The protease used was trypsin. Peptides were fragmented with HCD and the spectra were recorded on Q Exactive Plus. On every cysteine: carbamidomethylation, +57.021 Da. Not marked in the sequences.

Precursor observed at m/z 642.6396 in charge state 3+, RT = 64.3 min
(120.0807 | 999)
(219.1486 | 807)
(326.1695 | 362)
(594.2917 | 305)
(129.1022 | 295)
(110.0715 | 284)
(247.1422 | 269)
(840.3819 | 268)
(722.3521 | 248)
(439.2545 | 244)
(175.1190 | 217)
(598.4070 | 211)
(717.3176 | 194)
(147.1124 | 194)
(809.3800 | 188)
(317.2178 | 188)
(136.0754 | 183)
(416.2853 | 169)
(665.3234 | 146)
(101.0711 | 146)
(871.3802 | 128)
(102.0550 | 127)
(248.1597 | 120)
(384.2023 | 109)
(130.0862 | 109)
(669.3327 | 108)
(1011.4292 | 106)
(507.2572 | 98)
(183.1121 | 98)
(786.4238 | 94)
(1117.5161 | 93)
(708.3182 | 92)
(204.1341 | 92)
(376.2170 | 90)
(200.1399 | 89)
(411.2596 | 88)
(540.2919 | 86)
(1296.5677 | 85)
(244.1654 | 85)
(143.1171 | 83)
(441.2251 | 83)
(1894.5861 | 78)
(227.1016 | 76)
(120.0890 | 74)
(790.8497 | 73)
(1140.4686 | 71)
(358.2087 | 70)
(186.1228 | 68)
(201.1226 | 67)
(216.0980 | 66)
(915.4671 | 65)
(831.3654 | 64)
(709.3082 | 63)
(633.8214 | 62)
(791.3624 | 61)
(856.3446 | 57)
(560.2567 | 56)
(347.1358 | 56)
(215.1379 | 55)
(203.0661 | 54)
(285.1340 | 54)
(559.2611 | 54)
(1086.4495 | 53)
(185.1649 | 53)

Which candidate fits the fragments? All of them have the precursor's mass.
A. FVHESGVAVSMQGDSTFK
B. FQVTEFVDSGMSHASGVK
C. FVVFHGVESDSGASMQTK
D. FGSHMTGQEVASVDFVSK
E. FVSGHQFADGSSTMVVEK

FVVFHGVESDSGASMQTK (C). Matched fragment ions of the b and y series: 6 for A, 1 for B, 19 for C, 1 for D and 3 for E.

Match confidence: secure
Annotation: 120.0807 [imm(F)] | 219.1486 [a2] | 594.2917 [y5] | 129.1022 [y1-H2O] | 110.0715 [imm(H)] | 247.1422 [b2] | 840.3819 [y16 2+] | 722.3521 [y7] | 717.3176 [y14 2+] | 147.1124 [y1] | 809.3800 [y8] | 665.3234 [y6] | 101.0711 [imm(Q)] | 102.0550 [imm(E)] | 248.1597 [y2] | 384.2023 [VFH internal] | 130.0862 [y1-NH3] | 1011.4292 [y10] | 507.2572 [y4] | 786.4238 [b7] | 1117.5161 [b10] | 708.3182 [y14-H2O 2+] | 376.2170 [y3] | 1296.5677 [y13] | 441.2251 [VFHG internal] | 790.8497 [y15 2+] | 1140.4686 [y11] | 358.2087 [y3-H2O] | 216.0980 [SGA internal] | 915.4671 [b8] | 831.3654 [b16-NH3 2+] | 791.3624 [y8-H2O] | 347.1358 [SMQ internal] | 203.0661 [SD internal] | 285.1340 [FH internal] | 559.2611 [b10 2+]